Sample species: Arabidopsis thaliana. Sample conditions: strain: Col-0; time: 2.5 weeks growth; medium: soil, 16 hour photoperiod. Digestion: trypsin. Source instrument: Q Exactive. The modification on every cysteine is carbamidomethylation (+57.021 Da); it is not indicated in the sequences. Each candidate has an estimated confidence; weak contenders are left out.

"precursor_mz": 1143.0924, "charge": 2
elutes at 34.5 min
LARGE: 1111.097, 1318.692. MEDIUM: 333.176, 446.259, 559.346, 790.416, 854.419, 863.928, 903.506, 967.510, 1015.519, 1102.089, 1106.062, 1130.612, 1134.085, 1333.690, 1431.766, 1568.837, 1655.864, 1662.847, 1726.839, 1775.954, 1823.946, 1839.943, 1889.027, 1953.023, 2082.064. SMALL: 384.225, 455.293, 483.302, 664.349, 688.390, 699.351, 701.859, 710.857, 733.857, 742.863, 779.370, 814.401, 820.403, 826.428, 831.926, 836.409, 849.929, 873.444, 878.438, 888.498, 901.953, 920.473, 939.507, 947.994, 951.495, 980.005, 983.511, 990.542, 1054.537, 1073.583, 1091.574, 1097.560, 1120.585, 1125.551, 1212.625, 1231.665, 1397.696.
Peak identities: 333.176 [y3 +EGK]; 446.259 [y4 +L]; 559.346 [y5 +L]; 688.390 [y6 +E]; 888.498 [y8 +SL]; 1073.583 [y11 +GGA]; 1130.612 [y12 +G]; 1231.665 [y13 +T]; 1318.692 [y14 +S]; 1431.766 [y15 +I]; 1568.837 [y16 +H]; 1655.864 [y17 +S]; 901.953 [y18^2 +M(ox)]; 951.495 [y19^2 +V]; 980.005 [y20^2 +G]; 1015.519 [y21^2 +A]; 384.225 [b5]; 483.302 [b6 +V]; 854.419 [b9 +M(ox)SH]; 967.510 [b10 +I]; 1054.537 [b11 +S]; 1212.625 [b13 +TG]; 1397.696 [b16 +GGA]; 699.351 [b16^2]; 742.863 [b17^2 +S]; 1726.839 [b19 +LE]; 863.928 [b19^2]; 1839.943 [b20 +L]; 920.473 [b20^2]; 1953.023 [b21 +L]; 2082.064 [b22 +E]; 836.409 [b9-H2O]; 903.506 [b10-CH4SO]; 990.542 [b11-CH4SO]; 1333.690 [b16-CH4SO]; 733.857 [b17-H2O^2]; 1662.847 [b19-CH4SO]; 1889.027 [b21-CH4SO]; 826.428 [a9]; 939.507 [a10]; 1111.097 [p-CH4SO^2]; 1134.085 [p-H2O^2]
Interpretation: VGVAGVM(ox)SHISTGGGASLELLEGK
Assignment confidence: confident, 99%
Next best: none in contention
Modifications: oxidation on M7
Monoisotopic mass: 2284.1733 Da
Share of listed intensity explained: 82%
Cleavages seen: 18 of 23
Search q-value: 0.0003
Order taken from the database: V1-V3, G14-A16, G23-K24